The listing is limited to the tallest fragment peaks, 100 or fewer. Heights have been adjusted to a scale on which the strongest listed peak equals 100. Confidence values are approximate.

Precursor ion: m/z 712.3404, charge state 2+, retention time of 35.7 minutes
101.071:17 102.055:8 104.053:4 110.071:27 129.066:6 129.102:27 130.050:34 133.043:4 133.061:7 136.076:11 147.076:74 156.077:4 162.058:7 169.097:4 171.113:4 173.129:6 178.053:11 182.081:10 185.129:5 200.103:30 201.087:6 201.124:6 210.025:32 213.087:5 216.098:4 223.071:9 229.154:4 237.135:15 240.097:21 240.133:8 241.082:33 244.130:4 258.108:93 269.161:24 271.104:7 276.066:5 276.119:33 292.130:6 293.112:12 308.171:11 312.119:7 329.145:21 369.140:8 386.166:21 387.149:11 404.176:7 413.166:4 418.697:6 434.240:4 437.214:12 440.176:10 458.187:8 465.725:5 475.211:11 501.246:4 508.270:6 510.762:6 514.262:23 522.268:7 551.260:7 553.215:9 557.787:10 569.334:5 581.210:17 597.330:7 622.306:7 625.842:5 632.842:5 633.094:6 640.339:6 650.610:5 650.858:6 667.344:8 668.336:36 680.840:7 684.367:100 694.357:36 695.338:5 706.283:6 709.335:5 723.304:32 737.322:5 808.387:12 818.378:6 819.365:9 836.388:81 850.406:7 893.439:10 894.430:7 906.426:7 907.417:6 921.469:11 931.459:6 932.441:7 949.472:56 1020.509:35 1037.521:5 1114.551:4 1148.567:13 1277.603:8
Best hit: VHAENGDLIAQEQ 50% / VHAENGDIIAQEQ 50%
Precursor neutral mass: 1422.666 Da
Peak assignments, taking the likeliest candidate: 147.076 y1, 276.119 y2, 404.176 y3, 475.211 y4, 237.135 b2, 308.171 b3, 437.214 b4, 551.260 b5, 723.304 b7, 836.388 b8, 418.697 b8++, 949.472 b9, 1020.509 b10, 510.762 b10++, 1148.567 b11, 1277.603 b12, 129.066 y1-H2O, 130.050 y1-NH3, 258.108 y2-H2O, 386.166 y3-H2O, 387.149 y3-NH3, 458.187 y4-NH3, 706.283 b7-NH3, 818.378 b8-H2O, 819.365 b8-NH3, 931.459 b9-H2O, 932.441 b9-NH3, 185.129 int(IA), 200.103 int(AQ), 201.087 int(AE), 329.145 int(AQE), 101.071 imm. Q, 102.055 imm. E, 110.071 imm. H

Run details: Taxonomy: Homo sapiens. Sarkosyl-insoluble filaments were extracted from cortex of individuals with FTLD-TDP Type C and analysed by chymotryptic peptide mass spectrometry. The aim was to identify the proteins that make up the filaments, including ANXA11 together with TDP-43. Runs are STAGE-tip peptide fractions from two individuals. Conditions of this sample: material: prefrontal cortex, sarkosyl-insoluble filament extract; clinical group: FTLD-TDP type C; extract: sarkosyl-insoluble, chymotrypsin digest; fraction: 1. enzyme=chymotrypsin. Mass spectrometer: Q Exactive Plus. Fragmentation method: HCD.